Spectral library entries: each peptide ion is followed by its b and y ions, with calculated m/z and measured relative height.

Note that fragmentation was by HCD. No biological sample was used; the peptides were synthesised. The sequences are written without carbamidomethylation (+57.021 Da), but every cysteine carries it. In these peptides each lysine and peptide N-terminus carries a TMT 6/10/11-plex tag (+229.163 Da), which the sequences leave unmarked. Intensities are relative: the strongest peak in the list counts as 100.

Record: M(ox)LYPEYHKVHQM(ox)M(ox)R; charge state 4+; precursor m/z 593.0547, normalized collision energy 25
443.236 = 14 = y8^3
490.290 = 29 = b2
497.590 = 100 = y9^3
512.948 = 29 = b8^3
545.970 = 29 = b9^3
572.955 = 14 = y11^3
591.657 = 14 = b10^3
595.820 = 14 = y7^2
653.353 = 29 = b3
664.350 = 14 = y8^2
858.929 = 29 = y11^2
879.448 = 43 = b5

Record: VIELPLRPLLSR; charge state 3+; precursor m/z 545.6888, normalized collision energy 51
175.119 = 57 = y1
262.151 = 9 = y2
293.190 = 1 = y5^2
329.239 = 77 = b1
371.240 = 2 = y6^2
375.235 = 8 = y3
442.323 = 55 = b2
476.309 = 4 = y8^2
488.319 = 9 = y4
525.847 = 2 = b7^2
532.851 = 5 = y9^2
571.365 = 100 = b3
574.374 = 1 = b8^2
585.372 = 43 = y5
684.449 = 23 = b4

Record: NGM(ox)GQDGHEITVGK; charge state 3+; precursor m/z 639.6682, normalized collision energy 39
344.213 = 8 = b1
376.276 = 21 = y1
401.235 = 5 = b2
433.297 = 97 = y2
506.803 = 3 = y7^2
521.732 = 51 = b8^2
532.366 = 56 = y3
535.314 = 2 = y8^2
548.270 = 8 = b3
586.254 = 48 = b9^2
605.291 = 4 = b4
633.413 = 100 = y4
642.796 = 5 = b10^2
733.350 = 5 = b5
746.497 = 48 = y5
848.377 = 12 = b6
875.540 = 21 = y6
905.398 = 22 = b7

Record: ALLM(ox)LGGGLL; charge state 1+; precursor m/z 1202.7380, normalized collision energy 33
301.207 = 50 = b1
302.207 = 4 = y3
414.291 = 87 = b2
527.375 = 100 = b3
674.411 = 43 = b4
787.495 = 13 = b5
844.516 = 11 = b6
901.538 = 11 = b7
958.559 = 19 = b8
1071.643 = 13 = b9

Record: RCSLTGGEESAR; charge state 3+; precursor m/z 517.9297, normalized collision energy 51
175.119 = 100 = y1
193.639 = 21 = b1^2
246.156 = 12 = y2
273.655 = 12 = b2^2
317.171 = 15 = b3^2
333.188 = 34 = y3
373.713 = 4 = b4^2
386.271 = 19 = b1
424.237 = 6 = b5^2
452.747 = 10 = b6^2
462.231 = 20 = y4
481.258 = 17 = b7^2
545.779 = 16 = b8^2
591.273 = 4 = y5
610.301 = 3 = b9^2
633.334 = 6 = b3
648.295 = 12 = y6
705.316 = 29 = y7
806.364 = 15 = y8
961.509 = 4 = b7
1090.551 = 4 = b8

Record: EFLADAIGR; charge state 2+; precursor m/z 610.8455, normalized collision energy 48
175.119 = 63 = y1
232.140 = 20 = y2
345.224 = 9 = y3
358.208 = 4 = y7^2
359.213 = 70 = b1
416.262 = 100 = y4
506.281 = 60 = b2
531.289 = 6 = y5
602.326 = 6 = y6
619.365 = 38 = b3
690.402 = 14 = b4
715.410 = 5 = y7
805.429 = 65 = b5
862.478 = 7 = y8
876.466 = 6 = b6

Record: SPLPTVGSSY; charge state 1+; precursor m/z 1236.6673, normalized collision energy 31
269.113 = 2 = y2
317.202 = 34 = b1
414.255 = 4 = b2
512.235 = 6 = y5
527.339 = 100 = b3
613.283 = 2 = y6
624.392 = 4 = b4
710.336 = 51 = y7
725.440 = 40 = b5
823.420 = 3 = y8
824.508 = 38 = b6
881.529 = 17 = b7
920.472 = 20 = y9
968.561 = 17 = b8
1055.593 = 10 = b9

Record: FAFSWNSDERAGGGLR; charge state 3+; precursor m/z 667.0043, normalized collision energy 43
175.119 = 83 = y1
288.203 = 4 = y2
343.706 = 31 = y7^2
377.239 = 48 = b1
402.246 = 9 = y4
408.228 = 100 = y8^2
448.276 = 60 = b2
459.267 = 31 = y5
465.741 = 3 = y9^2
509.257 = 4 = y10^2
530.305 = 48 = y6
566.279 = 3 = y11^2
595.344 = 41 = b3
682.376 = 37 = b4
686.406 = 2 = y7
702.834 = 3 = y13^2
735.354 = 1 = b10^2
776.369 = 2 = y14^2
811.887 = 5 = y15^2
815.448 = 3 = y8
856.405 = 2 = b14^2
868.456 = 3 = b5
912.947 = 3 = b15^2
982.498 = 5 = b6
1069.530 = 1 = b7
1184.557 = 4 = b8

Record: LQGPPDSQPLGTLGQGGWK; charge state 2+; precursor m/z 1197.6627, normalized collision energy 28
343.254 = 29 = b1
376.276 = 32 = y1
471.313 = 47 = b2
528.334 = 41 = b3
562.355 = 8 = y2
619.377 = 10 = y3
625.387 = 6 = b4
676.398 = 32 = y4
804.457 = 6 = y5
837.467 = 100 = b6
861.478 = 34 = y6
924.499 = 13 = b7
933.999 = 33 = y16^2
962.510 = 15 = y17^2
974.562 = 18 = y7
1026.539 = 17 = y18^2
1052.557 = 64 = b8
1075.610 = 10 = y8
1132.631 = 32 = y9
1262.694 = 20 = b10
1319.716 = 7 = b11
1342.768 = 66 = y11
1420.763 = 7 = b12
1470.827 = 6 = y12
1533.847 = 11 = b13
1557.859 = 47 = y13
1866.991 = 7 = y16

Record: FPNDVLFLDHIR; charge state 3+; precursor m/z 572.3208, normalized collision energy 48
175.119 = 33 = y1
213.135 = 3 = y3^2
270.648 = 1 = y4^2
288.203 = 10 = y2
377.239 = 100 = b1
425.262 = 54 = y3
474.291 = 3 = b2
540.289 = 12 = y4
588.334 = 18 = b3
653.373 = 10 = y5
703.361 = 99 = b4
800.441 = 11 = y6
802.430 = 8 = b5
913.525 = 4 = y7
915.514 = 2 = b6

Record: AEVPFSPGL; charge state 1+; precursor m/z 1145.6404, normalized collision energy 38
189.123 = 1 = y2
286.176 = 15 = y3
301.207 = 15 = b1
373.208 = 6 = y4
430.250 = 100 = b2
529.318 = 36 = b3
617.329 = 1 = y6
626.371 = 6 = b4
773.440 = 6 = b5
860.472 = 3 = b6

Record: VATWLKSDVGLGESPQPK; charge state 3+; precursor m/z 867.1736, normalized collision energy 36
329.239 = 22 = b1
349.724 = 3 = y4^2
376.276 = 22 = y1
393.240 = 2 = y5^2
400.276 = 14 = b2
473.328 = 100 = y2
501.323 = 11 = b3
579.376 = 10 = b6^2
601.387 = 3 = y3
622.892 = 5 = b7^2
680.405 = 78 = b8^2
687.403 = 9 = b4
698.440 = 35 = y4
729.940 = 12 = b9^2
758.450 = 22 = b10^2
785.472 = 21 = y5
800.487 = 9 = b5
814.992 = 13 = b11^2
843.503 = 13 = b12^2
900.517 = 5 = y13^2
908.024 = 19 = b13^2
914.514 = 4 = y6
951.540 = 23 = b14^2
957.059 = 4 = y14^2
971.536 = 18 = y7
1000.067 = 2 = b15^2
1050.099 = 9 = y15^2
1064.096 = 10 = b16^2
1084.620 = 5 = y8
1100.623 = 7 = y16^2
1136.141 = 10 = y17^2
1141.641 = 13 = y9
1240.710 = 12 = y10
1355.737 = 3 = y11
1359.804 = 9 = b8
1442.769 = 4 = y12
1458.872 = 2 = b9
1515.894 = 2 = b10

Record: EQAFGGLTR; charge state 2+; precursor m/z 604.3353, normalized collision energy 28
175.119 = 100 = y1
276.167 = 8 = y2
359.213 = 63 = b1
389.251 = 3 = y3
446.272 = 4 = y4
487.271 = 25 = b2
503.294 = 15 = y5
558.308 = 27 = b3
650.362 = 13 = y6
705.377 = 16 = b4
721.399 = 15 = y7
762.398 = 9 = b5
819.420 = 26 = b6
849.458 = 24 = y8
932.504 = 27 = b7
1033.552 = 17 = b8